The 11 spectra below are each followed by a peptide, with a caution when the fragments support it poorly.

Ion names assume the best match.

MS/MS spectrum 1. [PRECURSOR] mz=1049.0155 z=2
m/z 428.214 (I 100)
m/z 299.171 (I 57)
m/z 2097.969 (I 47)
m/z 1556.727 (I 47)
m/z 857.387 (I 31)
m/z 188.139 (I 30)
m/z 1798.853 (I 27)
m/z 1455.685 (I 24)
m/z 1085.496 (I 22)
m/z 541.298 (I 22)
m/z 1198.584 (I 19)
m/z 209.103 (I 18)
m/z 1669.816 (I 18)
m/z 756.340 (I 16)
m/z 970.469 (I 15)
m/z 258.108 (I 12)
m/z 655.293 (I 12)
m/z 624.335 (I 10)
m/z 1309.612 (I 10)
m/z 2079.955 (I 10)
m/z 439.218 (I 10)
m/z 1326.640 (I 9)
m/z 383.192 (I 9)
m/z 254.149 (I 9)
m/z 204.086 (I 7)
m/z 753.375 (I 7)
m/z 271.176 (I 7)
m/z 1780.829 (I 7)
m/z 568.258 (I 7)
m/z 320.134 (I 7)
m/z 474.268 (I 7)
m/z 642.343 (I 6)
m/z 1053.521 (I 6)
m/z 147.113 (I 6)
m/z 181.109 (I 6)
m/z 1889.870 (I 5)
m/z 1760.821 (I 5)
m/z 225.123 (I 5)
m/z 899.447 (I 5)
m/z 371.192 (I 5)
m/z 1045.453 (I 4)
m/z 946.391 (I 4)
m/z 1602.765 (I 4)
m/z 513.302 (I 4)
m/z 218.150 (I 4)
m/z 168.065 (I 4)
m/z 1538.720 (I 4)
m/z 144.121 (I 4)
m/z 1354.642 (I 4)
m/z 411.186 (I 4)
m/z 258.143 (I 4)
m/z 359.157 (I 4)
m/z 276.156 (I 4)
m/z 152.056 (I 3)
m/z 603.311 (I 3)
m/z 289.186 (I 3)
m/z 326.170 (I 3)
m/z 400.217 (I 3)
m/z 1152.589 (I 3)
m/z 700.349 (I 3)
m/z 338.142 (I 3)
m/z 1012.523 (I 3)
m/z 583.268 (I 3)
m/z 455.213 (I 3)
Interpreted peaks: y1 (147.113) | y2 (276.156) | y3 (439.218) | y4 (568.258) | y5 (655.293) | y6 (756.340) | y7 (857.387) | y8 (970.469) | y9 (1085.496) | y10 (1198.584) | y11 (1326.640) | y12 (1455.685) | y13 (1556.727) | y14 (1669.816) | y15 (1798.853) | b2 (299.171) | b3 (428.214) | b4 (541.298) | b5 (642.343) | b7 (899.447) | b8 (1012.523) | y2-H2O (258.143) | y11-NH3 (1309.612) | y13-H2O (1538.720) | y15-H2O (1780.829) | b3-NH3 (411.186) | b5-H2O (624.335) | b6-H2O (753.375) | a2 (271.176) | a3 (400.217) | a4 (513.302) | int QE (258.108) | int TEQ (359.157) | int QEI (371.192)
Ranking:
- [Carbamidomethyl]-IQEITEQLDITTSEYEK, probability 0.65

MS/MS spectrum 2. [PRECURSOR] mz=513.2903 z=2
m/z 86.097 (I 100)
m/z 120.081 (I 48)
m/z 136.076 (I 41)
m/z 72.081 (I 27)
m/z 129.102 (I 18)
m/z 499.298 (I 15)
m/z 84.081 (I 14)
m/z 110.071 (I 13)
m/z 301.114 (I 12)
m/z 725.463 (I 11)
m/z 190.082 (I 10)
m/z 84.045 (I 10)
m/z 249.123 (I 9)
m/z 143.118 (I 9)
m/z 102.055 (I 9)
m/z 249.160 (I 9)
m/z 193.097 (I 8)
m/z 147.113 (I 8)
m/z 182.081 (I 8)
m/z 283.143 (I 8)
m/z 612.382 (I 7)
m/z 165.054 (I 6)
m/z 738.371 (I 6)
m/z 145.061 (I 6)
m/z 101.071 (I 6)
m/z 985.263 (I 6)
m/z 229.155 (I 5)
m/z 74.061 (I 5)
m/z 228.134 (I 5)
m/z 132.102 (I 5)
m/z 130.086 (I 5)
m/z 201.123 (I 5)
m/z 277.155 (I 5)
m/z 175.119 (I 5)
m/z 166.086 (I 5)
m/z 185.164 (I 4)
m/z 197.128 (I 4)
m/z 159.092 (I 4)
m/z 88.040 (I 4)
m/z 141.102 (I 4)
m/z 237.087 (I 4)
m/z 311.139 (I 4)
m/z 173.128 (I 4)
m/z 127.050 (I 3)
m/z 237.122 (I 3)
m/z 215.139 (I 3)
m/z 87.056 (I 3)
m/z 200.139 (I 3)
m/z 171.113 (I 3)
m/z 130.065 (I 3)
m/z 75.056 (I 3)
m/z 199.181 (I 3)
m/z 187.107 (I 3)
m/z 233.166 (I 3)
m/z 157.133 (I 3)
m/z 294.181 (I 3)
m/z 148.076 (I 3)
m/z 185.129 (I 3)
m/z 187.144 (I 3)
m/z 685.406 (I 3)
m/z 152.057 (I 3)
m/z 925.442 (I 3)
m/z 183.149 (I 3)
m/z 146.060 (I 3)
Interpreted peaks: y1 (175.119) | y4 (499.298) | y5 (612.382) | y6 (725.463) | b3 (301.114) | b7 (738.371) | immonium E-H2O (84.045) | immonium L/I (86.097) | immonium N (87.056) | immonium E (102.055)
Ranking:
- GENILNPLR, probability 0.55

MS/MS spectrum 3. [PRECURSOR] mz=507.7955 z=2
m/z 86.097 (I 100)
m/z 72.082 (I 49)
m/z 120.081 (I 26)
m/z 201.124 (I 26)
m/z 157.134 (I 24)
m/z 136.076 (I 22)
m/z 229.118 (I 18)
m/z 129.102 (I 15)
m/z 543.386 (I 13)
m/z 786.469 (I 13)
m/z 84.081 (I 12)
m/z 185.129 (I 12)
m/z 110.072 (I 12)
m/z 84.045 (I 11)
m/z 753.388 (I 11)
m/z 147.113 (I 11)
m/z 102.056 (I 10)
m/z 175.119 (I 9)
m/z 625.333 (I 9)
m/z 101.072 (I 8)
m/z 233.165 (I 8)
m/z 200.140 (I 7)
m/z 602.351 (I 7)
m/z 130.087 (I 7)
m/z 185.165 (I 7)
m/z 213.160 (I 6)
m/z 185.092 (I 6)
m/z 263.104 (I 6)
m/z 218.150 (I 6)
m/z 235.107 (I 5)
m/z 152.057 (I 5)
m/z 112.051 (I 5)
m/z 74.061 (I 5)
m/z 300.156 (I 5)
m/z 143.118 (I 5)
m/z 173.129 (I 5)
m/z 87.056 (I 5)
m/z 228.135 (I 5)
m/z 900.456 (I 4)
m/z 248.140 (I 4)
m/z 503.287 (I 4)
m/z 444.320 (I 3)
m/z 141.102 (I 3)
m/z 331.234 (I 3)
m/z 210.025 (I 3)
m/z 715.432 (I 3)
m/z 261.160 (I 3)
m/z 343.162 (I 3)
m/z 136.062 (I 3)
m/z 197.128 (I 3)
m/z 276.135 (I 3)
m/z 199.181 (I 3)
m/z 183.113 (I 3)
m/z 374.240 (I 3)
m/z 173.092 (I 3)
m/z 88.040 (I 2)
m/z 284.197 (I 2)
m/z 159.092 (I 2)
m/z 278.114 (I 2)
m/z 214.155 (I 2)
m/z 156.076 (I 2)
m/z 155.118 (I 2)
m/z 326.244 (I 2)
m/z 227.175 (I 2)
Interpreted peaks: y1 (147.113) | y3 (374.240) | y4 (503.287) | y5 (602.351) | y6 (715.432) | y7 (786.469) | b2 (229.118) | b3 (300.156) | y1-H2O (129.102) | y1-NH3 (130.087) | a2 (201.124) | int AI-CO (157.134) | int AI (185.129) | int IV-CO (185.165) | int NL-CO (200.140) | int IV (213.160) | int NL (228.135) | int AIV (284.197) | int VEN (343.162) | immonium V (72.082) | immonium E-H2O (84.045) | immonium K-NH3 (84.081) | immonium L/I (86.097) | immonium N (87.056) | immonium E (102.056)
Ranking:
- VEAIVENLK, probability 0.90
Bonds covered: 6 of 8; Termini: one end was not made by the enzyme; Stretches of unproven order: V1-E2, N7-L8

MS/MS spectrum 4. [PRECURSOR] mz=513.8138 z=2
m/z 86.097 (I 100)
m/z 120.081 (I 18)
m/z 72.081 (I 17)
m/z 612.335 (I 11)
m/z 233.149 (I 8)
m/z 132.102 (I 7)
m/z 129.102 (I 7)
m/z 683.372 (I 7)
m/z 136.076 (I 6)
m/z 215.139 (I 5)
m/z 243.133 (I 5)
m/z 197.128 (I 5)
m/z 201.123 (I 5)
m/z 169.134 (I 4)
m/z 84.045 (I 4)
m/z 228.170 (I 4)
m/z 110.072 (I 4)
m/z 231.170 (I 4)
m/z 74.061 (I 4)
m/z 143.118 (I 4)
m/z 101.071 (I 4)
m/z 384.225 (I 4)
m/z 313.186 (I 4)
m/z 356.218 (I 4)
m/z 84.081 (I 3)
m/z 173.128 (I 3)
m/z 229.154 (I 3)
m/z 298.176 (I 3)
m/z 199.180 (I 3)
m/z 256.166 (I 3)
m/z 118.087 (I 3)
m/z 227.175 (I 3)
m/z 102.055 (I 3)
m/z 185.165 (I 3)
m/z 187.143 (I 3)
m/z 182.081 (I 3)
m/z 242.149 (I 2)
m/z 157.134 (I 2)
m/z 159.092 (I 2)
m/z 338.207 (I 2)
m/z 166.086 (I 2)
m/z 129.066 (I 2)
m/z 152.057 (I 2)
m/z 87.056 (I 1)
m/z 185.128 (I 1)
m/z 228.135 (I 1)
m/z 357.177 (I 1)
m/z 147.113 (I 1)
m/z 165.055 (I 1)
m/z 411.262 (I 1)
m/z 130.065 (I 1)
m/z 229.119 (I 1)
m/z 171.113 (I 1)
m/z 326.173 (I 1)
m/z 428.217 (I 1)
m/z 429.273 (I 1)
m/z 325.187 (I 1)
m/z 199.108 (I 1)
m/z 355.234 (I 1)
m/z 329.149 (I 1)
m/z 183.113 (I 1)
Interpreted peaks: no assignments
Ranking: no peptide assigned

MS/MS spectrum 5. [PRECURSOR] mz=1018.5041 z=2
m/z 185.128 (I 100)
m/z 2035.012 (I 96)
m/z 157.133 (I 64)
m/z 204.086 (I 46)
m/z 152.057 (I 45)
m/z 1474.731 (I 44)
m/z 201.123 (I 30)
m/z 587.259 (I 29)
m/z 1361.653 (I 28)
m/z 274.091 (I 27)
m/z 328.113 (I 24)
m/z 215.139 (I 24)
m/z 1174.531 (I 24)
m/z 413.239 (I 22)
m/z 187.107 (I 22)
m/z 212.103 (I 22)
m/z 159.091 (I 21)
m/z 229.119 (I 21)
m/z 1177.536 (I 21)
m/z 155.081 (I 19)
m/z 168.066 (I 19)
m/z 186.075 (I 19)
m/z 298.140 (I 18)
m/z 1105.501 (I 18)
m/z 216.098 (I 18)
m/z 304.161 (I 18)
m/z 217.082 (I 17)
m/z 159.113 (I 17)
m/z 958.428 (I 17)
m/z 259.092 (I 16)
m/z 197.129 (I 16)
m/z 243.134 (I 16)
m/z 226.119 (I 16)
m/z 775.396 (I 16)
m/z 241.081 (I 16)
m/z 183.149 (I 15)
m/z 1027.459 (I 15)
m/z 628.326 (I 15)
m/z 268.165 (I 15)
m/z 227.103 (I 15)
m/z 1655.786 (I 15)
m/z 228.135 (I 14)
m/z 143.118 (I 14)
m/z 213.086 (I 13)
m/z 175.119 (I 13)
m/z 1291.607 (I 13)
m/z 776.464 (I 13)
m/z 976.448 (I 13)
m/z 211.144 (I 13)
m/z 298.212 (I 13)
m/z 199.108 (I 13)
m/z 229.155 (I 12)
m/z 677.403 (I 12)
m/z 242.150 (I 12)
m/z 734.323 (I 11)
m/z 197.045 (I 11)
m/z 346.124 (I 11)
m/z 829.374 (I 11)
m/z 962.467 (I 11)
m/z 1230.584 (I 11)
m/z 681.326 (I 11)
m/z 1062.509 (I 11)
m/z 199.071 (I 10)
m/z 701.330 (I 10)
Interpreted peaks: b2 (185.128) | b3 (298.212) | b4 (413.239) | b6 (628.326) | b7 (775.396) | b12 (1361.653) | b12^2 (681.326) | b13 (1474.731) | a2 (157.133) | int EES-H2O (328.113) | int EES (346.124)
Ranking:
- ALLDSQFSYQHAIEESVV, probability 0.65

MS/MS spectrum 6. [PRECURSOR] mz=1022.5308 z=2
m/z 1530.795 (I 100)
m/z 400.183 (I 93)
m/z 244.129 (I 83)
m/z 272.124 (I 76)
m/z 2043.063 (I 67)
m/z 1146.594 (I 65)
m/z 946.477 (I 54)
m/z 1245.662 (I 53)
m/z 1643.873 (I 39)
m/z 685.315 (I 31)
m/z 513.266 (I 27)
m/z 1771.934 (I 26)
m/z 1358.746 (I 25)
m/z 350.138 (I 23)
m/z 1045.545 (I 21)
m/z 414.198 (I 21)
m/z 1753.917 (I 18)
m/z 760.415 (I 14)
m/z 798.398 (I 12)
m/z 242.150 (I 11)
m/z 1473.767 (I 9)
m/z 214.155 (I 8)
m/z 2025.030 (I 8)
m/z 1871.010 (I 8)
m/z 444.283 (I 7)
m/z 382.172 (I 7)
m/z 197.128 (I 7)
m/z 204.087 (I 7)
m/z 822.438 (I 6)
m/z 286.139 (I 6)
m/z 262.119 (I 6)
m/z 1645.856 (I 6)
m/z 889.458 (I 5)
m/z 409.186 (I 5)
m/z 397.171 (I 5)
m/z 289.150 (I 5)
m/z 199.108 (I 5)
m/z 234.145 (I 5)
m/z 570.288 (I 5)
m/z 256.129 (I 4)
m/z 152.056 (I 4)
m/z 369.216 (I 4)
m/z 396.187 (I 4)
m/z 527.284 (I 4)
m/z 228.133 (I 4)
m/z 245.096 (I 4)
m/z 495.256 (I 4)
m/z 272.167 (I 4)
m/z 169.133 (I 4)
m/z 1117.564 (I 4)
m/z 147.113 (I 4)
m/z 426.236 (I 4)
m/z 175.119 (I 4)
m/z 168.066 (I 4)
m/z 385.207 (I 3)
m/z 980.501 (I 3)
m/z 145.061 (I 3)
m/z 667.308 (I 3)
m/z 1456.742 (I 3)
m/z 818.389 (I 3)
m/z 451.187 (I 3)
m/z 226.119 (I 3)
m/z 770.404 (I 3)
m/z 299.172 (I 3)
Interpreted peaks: no assignments
Ranking: no peptide assigned

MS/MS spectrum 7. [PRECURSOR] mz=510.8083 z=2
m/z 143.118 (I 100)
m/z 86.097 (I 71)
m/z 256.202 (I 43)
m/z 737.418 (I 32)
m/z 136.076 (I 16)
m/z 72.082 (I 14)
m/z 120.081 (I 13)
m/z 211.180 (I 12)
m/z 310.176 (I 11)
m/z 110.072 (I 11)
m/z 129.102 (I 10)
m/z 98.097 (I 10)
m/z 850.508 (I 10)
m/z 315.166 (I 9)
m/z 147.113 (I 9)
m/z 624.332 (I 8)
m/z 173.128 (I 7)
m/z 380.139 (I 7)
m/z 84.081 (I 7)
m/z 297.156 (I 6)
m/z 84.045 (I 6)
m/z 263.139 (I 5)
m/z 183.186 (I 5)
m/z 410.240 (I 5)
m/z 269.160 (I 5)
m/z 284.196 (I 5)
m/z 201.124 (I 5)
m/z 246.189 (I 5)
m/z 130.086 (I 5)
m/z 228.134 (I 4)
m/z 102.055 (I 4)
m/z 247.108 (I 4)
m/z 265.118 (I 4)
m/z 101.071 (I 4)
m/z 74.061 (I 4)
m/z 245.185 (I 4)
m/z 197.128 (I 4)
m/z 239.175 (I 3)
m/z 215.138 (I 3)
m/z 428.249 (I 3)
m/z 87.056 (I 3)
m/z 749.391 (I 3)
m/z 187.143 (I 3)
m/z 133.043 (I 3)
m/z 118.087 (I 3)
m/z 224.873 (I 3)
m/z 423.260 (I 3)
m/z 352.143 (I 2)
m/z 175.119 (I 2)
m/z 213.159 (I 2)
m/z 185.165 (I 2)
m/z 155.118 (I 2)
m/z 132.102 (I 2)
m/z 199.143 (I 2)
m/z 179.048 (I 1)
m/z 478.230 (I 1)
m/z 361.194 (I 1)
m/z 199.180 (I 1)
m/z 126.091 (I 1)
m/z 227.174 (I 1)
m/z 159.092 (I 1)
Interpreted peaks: y1 (147.113) | y2 (310.176) | y3 (423.260) | y5 (624.332) | y6 (737.418) | y7 (850.508) | b2 (284.196) | y1-H2O (129.102) | y1-NH3 (130.086) | a1 (143.118) | a2 (256.202) | int SL-CO (173.128) | int II-CO (199.180) | int SL (201.124) | int II (227.174) | int IN (228.134) | int INS-H2O (297.156) | int INS (315.166) | int IINS (428.249) | int NSLY (478.230) | immonium K-NH3 (84.081) | immonium L/I (86.097) | immonium N (87.056) | immonium Y (136.076)
Ranking:
- [Carbamidomethyl]-LIINSLYK, probability 0.90
Bonds covered: 6 of 7; Stretches of unproven order: N4-S5

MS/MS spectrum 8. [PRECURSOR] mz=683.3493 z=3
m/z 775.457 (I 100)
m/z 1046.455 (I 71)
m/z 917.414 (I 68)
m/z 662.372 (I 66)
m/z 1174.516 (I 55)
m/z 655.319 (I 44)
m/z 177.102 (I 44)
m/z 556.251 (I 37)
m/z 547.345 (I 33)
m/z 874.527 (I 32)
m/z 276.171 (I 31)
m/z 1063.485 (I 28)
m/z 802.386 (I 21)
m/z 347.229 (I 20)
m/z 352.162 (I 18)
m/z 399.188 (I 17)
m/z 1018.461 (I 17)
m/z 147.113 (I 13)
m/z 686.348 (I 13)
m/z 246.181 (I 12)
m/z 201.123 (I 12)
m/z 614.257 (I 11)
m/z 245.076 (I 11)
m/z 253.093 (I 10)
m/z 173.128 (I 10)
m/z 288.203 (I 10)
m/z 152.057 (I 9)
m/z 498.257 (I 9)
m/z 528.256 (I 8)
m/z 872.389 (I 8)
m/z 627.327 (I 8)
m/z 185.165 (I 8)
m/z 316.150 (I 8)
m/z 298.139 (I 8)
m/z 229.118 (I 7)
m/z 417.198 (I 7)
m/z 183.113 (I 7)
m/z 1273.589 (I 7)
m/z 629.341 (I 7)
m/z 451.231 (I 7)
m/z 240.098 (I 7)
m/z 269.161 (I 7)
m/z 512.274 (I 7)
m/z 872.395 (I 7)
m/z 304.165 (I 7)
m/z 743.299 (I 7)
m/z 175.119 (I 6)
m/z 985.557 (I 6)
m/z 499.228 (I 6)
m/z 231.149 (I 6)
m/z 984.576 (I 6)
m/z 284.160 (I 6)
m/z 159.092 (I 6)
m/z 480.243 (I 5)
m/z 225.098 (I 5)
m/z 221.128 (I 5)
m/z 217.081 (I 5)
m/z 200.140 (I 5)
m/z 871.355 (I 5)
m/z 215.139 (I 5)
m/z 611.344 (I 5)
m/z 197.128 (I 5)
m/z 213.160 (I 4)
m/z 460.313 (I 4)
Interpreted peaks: y1 (147.113) | y2 (246.181) | y3 (347.229) | y4 (460.313) | y5 (547.345) | y6 (662.372) | y7 (775.457) | y8 (874.527) | b2 (304.165) | b4 (556.251) | b5 (655.319) | b6 (802.386) | b7 (917.414) | b8 (1046.455) | b9 (1174.516) | b10 (1273.589) | y9-H2O (984.576) | y9-NH3 (985.557) | a1 (177.102) | a2 (276.171) | a4 (528.256) | a5 (627.327) | a8 (1018.461) | int SL-CO (173.128) | int SL-H2O (183.113) | int VI-CO (185.165) | int LT-H2O (197.128) | int SL (201.123) | int VI (213.160) | int LT (215.139) | int DE-CO (217.081) | int DH-CO (225.098) | int ID (229.118) | int DE (245.076) | int DH (253.093) | int IDS-H2O (298.139) | int IDS (316.150) | int VDH (352.162) | int DSLT (417.198) | int VDHV (451.231) | int DHVF (499.228)
Ranking:
- [Carbamidomethyl]-FVDHVFDEQVIDSLTVK, probability 0.65

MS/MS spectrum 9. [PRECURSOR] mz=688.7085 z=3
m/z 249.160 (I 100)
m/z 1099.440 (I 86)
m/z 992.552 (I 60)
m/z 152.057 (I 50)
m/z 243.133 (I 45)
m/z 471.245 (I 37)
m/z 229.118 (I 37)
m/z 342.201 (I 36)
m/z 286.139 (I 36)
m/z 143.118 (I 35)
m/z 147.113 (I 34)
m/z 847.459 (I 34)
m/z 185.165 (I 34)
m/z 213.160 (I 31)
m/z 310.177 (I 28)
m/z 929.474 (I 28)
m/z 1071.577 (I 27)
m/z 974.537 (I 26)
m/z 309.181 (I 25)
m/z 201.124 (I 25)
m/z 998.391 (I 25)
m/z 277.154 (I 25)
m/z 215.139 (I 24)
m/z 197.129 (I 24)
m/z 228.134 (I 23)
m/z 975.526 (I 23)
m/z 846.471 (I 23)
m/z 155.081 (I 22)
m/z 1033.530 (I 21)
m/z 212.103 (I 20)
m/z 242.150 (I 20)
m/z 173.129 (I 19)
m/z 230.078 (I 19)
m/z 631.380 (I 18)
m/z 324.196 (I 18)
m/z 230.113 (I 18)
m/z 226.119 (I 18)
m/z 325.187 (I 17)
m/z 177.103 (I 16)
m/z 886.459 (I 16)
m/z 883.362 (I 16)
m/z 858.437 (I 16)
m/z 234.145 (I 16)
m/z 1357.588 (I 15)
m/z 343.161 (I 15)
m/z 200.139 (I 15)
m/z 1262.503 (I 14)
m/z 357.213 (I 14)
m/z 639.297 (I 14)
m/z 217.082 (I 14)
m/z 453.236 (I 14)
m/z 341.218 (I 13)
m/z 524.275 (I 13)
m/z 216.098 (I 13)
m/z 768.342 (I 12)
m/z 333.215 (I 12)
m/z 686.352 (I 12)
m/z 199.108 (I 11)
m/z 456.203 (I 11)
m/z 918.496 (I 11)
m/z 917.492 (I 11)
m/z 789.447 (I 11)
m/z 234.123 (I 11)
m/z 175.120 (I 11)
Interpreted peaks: y1 (147.113) | y2 (234.145) | y3 (333.215) | y6 (631.380) | y8 (789.447) | y9 (846.471) | y10 (917.492) | y11 (974.537) | y12 (1071.577) | b2 (213.160) | b10 (992.552) | b10-NH3 (975.526) | a2 (185.165) | int SAA-H2O (212.103) | int AGS (216.098) | int PGA (226.119) | int SAA (230.113) | int LGA (242.150) | y10+i (918.496)
Ranking:
- VLLGAHSLSNPGAGSAAVQVSK at M+1, probability 0.60
- VLLGAHSLSN[Deamidated]PGAGSAAVQVSK, probability 0.20

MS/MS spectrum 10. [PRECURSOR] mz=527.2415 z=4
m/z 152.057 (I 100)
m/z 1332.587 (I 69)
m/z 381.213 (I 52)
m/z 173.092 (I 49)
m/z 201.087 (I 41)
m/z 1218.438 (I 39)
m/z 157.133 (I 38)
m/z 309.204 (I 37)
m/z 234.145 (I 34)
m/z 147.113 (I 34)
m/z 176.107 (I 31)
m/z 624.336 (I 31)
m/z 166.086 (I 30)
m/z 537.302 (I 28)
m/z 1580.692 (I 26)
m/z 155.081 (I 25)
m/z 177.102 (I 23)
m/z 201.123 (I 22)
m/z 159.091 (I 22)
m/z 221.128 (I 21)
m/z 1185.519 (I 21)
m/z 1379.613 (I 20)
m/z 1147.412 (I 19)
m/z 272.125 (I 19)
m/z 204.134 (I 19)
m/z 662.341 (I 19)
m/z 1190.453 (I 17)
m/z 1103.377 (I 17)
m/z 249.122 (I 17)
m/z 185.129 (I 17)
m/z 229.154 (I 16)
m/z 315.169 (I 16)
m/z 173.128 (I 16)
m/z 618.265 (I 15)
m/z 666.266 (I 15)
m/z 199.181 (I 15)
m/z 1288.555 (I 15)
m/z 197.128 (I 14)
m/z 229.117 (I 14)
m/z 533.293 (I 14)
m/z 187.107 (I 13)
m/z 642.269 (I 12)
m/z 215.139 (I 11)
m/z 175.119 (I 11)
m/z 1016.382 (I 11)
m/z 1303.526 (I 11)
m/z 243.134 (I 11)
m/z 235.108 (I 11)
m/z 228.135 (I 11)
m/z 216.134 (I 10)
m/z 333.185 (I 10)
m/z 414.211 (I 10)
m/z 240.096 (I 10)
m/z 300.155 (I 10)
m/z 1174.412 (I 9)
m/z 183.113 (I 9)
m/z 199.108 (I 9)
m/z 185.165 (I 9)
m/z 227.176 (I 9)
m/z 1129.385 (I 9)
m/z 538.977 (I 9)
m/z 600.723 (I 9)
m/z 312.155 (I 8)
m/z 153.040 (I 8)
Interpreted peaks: y1 (147.113) | y2 (204.134) | y5 (533.293) | y6 (662.341) | b11 (1147.412) | b12 (1218.438) | y2-NH3 (187.107) | y3-H2O (315.169) | a12 (1190.453)
Ranking:
- GAGAYIC[Carbamidomethyl]GEETALIESIEGK, carrying a potassium ion in place of a proton (+37.956 Da) at an undetermined site, probability 0.40

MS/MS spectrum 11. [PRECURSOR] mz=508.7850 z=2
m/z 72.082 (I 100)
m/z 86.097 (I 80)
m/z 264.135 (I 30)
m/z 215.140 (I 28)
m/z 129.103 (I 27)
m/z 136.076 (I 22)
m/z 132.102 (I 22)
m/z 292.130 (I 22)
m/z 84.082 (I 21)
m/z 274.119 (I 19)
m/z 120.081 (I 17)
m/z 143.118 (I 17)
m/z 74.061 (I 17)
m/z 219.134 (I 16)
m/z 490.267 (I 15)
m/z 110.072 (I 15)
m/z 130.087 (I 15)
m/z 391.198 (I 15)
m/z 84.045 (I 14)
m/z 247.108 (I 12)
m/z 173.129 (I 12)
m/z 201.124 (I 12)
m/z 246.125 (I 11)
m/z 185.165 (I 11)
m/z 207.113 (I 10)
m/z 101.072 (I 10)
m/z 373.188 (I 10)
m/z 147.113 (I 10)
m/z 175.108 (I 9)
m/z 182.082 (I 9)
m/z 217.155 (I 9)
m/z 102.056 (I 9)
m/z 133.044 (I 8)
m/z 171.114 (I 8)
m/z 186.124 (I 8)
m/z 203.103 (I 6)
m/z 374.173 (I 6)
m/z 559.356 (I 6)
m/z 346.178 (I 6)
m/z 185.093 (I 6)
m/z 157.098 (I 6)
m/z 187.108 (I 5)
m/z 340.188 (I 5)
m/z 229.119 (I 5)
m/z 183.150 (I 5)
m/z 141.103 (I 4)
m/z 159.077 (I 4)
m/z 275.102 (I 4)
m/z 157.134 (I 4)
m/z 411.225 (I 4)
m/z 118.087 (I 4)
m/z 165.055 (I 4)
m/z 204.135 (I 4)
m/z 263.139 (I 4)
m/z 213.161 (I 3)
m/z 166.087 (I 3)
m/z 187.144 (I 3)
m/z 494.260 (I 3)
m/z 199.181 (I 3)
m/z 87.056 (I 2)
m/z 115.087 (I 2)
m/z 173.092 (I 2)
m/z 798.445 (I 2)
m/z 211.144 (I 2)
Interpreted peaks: y1 (132.102) | y2 (219.134) | b2 (203.103) | b8 (798.445) | y2-H2O (201.124) | b2-H2O (185.093) | a1 (74.061) | a2 (175.108) | int PIE (340.188) | int PIEA (411.225) | immonium E-H2O (84.045) | immonium K-NH3 (84.082) | immonium L/I (86.097) | immonium E (102.056)
Ranking:
- TTGKPIEASI, probability 0.30

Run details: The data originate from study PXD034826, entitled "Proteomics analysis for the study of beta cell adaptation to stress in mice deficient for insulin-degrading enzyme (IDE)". The sample analysed here came from Mus musculus. Islets (~100 per mouse) lysed in RIPA, ethanol-precipitated, reduced/alkylated (TCEP/CAA), trypsin digested; nanoLC on 50 cm C18 column, 180 min gradient, Q Exactive Plus, top-10 data-dependent HCD, triplicate injections. enzyme=trypsin. Where isotope peaks gave a fragment's charge, it was converted to its singly charged m/z.